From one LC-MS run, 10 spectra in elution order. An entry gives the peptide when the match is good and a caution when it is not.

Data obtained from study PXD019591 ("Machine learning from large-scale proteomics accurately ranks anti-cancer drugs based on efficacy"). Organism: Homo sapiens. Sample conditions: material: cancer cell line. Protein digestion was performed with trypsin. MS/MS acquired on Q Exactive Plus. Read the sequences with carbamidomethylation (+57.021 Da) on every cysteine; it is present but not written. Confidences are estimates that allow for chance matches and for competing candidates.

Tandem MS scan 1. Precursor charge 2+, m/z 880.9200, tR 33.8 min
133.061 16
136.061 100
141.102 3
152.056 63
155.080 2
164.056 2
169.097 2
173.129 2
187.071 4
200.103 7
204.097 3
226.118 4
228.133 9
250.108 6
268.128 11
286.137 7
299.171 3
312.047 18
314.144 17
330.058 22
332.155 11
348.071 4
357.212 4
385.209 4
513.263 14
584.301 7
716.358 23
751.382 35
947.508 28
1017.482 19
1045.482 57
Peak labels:
1045.48  b10
751.38  b8-H3PO4
947.51  b10-H3PO4
716.36  y7
1017.48  a10
314.14  y3-H2O
133.06  y1
513.26  int. PSTVQ
332.16  y3
268.13  int. PST-H2O
584.30  int. PSTVQA
286.14  int. PST
187.07  y2-NH3
385.21  int. VPST
204.10  y2
141.10  a2
299.17  int. VQA
169.10  b2
Candidate: APQAGSRT[Phospho]PVPSTVQAN
Est. probability: 65%
Other possibilities: APQAGS[Phospho]RTPVPSTVQAN (confidence 25%)
Same sequence; the site is what is uncertain.

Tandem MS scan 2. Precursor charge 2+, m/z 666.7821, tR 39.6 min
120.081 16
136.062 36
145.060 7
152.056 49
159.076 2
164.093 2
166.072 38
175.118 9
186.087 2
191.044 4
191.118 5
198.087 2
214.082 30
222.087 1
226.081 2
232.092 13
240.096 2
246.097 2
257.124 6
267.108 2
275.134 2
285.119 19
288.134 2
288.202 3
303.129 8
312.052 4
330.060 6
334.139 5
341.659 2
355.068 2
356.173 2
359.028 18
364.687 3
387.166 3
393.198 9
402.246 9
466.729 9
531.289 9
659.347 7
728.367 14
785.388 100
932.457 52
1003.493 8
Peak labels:
785.39  y7-H3PO4
932.46  y8-H3PO4
214.08  b3-H2O
285.12  b4-H2O
120.08  imm(F)
728.37  y6-H3PO4
232.09  b3
466.73  y8-H3PO4 2+
402.25  y3
175.12  y1
531.29  y4
393.20  y7-H3PO4 2+
1003.49  y9-H3PO4
303.13  b4
659.35  y5
145.06  b2
364.69  y6-H3PO4 2+
288.20  y2
159.08  int. SA
275.13  a4
Candidate: SGSAFGS[Phospho]QENLR
Est. probability: 99%

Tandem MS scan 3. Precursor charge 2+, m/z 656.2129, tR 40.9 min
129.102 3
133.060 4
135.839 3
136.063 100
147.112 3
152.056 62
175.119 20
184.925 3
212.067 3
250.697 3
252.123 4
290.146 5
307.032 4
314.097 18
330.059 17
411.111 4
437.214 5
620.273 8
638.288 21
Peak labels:
638.29  y5
175.12  y1
314.10  b3-H3PO4
620.27  y5-H2O
437.21  y3
290.15  y2
Candidate: S[Phospho]DEDM[Oxidation]SNFDR
Est. probability: 95%
Other possibilities: SDEDM[Oxidation]S[Phospho]NFDR (confidence 5%)
Same sequence; the site is what is uncertain.

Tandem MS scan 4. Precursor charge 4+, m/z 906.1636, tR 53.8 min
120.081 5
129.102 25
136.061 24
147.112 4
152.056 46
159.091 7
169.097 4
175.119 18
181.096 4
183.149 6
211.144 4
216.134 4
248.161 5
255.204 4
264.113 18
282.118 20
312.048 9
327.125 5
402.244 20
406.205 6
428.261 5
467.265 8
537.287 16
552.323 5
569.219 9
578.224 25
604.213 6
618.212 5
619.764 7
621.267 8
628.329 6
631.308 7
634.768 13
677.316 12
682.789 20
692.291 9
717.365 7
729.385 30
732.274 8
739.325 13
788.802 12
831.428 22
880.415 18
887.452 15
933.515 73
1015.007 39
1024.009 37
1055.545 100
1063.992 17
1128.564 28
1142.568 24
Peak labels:
1055.55  y11
1015.01  y20-H2O 2+
1024.01  y20 2+
729.39  y7
1128.56  y22-H2O 2+
1142.57  y12
282.12  b3
402.24  y4
682.79  b14-H3PO4 2+
175.12  y1
887.45  y9
739.33  b15-H3PO4 2+
569.22  b12-H3PO4 2+
631.31  y13-H2O 2+
183.15  int. LP-CO
618.21  b12 2+
120.08  imm(F)
211.14  int. LP
169.10  int. PA
Candidate: SGHS[Phospho]DSN[Deamidated]GFAGHINLPDLVQQSHSPAGTPTEGLGR
Est. probability: 90%

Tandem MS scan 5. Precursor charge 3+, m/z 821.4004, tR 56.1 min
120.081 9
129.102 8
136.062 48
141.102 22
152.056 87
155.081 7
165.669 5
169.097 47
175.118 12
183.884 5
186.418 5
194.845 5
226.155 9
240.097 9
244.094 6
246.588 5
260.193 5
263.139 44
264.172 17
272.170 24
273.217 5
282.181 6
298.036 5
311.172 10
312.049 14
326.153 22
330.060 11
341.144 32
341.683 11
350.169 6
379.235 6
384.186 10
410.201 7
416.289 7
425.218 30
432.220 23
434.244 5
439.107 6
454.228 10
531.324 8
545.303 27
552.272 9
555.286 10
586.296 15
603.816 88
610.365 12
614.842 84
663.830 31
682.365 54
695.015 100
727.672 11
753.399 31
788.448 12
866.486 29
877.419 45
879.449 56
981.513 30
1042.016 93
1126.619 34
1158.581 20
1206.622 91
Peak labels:
1042.02  y19-H3PO4 2+
1206.62  y10
603.82  y10 2+
879.45  y16-H3PO4 2+
682.37  y5
169.10  b2
341.14  int. PQD
753.40  y6
981.51  y8
866.49  y7
545.30  y4
432.22  y3
326.15  int. PPM
141.10  a2
1158.58  b12-H3PO4
264.17  b3-H2O
175.12  y1
727.67  y19 3+
341.68  y5 2+
454.23  int. PQDL
384.19  int. PASQ
555.29  y9 2+
379.24  b4
282.18  b3
244.09  int. QD
Candidate: APLPPMPASQS[Phospho]VPQDLAHIQER
Est. probability: 50%
Other possibilities: APLPPMPAS[Phospho]QSVPQDLAHIQER (confidence 45%)
Same sequence; the site is what is uncertain.

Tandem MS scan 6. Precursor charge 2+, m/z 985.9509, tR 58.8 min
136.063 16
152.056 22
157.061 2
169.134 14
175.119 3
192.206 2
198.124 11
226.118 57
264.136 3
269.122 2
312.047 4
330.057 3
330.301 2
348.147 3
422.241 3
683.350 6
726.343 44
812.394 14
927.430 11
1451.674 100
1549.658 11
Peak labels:
1451.67  y13-H3PO4
226.12  int. PQ
726.34  y13-H3PO4 2+
169.13  a2
812.39  y6
927.43  y7
1549.66  y13
198.12  int. PQ-CO
683.35  y5
422.24  b4
175.12  y1
Candidate: PVPQPS[Phospho]SASLDEYTLMR
Est. probability: 40%
Other possibilities: PVPQPSS[Phospho]ASLDEYTLMR (confidence 25%); PVPQPSSAS[Phospho]LDEYTLMR (confidence 20%)
Same sequence; the site is what is uncertain.

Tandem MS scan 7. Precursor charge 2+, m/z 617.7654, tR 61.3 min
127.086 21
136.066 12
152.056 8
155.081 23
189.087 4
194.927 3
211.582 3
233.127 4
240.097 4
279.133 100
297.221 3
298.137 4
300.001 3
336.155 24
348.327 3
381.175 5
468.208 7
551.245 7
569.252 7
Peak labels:
279.13  y2
336.16  y3
155.08  int. GP
127.09  int. GP-CO
189.09  b2
Candidate: TSS[Phospho]LDTITGPY
Est. probability: 20%
Other possibilities: TSSLDT[Phospho]ITGPY (confidence 15%)
Same sequence; the site is what is uncertain.

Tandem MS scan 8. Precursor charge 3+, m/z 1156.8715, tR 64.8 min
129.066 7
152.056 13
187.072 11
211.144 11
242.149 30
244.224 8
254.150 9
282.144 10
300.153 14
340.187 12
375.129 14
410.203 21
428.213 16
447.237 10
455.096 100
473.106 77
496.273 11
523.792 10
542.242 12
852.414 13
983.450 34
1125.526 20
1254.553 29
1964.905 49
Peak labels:
983.45  y16 2+
1254.55  y9
410.20  b4-H2O
1125.53  y8
428.21  b4
300.15  b3
852.41  y6
340.19  int. PLE
542.24  int. PLESD
187.07  b2
282.14  b3-H2O
447.24  y3
Candidate: EGLQLPS[Phospho]PTATSQLPLESDAVECLNYQHYK
Est. probability: 65%
Other possibilities: EGLQLPSPTATS[Phospho]QLPLESDAVECLNYQHYK (confidence 10%); EGLQLPSPTAT[Phospho]SQLPLESDAVECLNYQHYK (confidence 5%); EGLQLPSPT[Phospho]ATSQLPLESDAVECLNYQHYK (confidence 5%)
Same sequence; the site is what is uncertain.

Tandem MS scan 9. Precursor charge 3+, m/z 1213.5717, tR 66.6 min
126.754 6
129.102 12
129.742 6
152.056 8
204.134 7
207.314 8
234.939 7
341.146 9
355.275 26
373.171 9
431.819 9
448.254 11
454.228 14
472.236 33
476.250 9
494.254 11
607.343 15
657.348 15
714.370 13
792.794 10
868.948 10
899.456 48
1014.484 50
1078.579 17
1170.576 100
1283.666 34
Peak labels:
1170.58  y12
1014.48  y10
899.46  y9
1283.67  y13
472.24  b4
1078.58  b10
607.34  int. PGPLEI
657.35  y6
454.23  b4-H2O
714.37  y7
129.10  y1-H2O
868.95  y18 2+
341.15  int. DAGP
373.17  b3
204.13  y2
Candidate: EDKVPGPLEIPS[Phospho]GMEDAGPGADIIGVN[Deamidated]GQGPNLEGK
Est. probability: 90%

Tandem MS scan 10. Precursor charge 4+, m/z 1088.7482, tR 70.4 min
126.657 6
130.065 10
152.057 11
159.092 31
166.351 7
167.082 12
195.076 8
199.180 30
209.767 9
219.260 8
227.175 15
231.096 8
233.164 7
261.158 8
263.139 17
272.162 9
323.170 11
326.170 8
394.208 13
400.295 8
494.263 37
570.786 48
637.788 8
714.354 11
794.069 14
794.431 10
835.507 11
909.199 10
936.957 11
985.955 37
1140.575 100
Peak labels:
1140.58  y10
570.79  y10 2+
494.26  y4
159.09  imm(W)
199.18  a2
227.18  b2
394.21  int. PPQA
323.17  int. PPQ
326.17  int. PDL
231.10  int. TE
Candidate: LITEPPQATLWS[Phospho]PSMVCGMTTPPTS[Phospho]PGNVPPDLSHPYSK via the M+1 peak
Est. probability: 15%
Other possibilities: LITEPPQATLWSPSMVCGMTT[Phospho]PPTS[Phospho]PGNVPPDLSHPYSK via the M+1 peak (confidence 10%); LITEPPQATLWS[Phospho]PSMVCGMTT[Phospho]PPTSPGNVPPDLSHPYSK via the M+1 peak (confidence 5%)
Same sequence; the site is what is uncertain.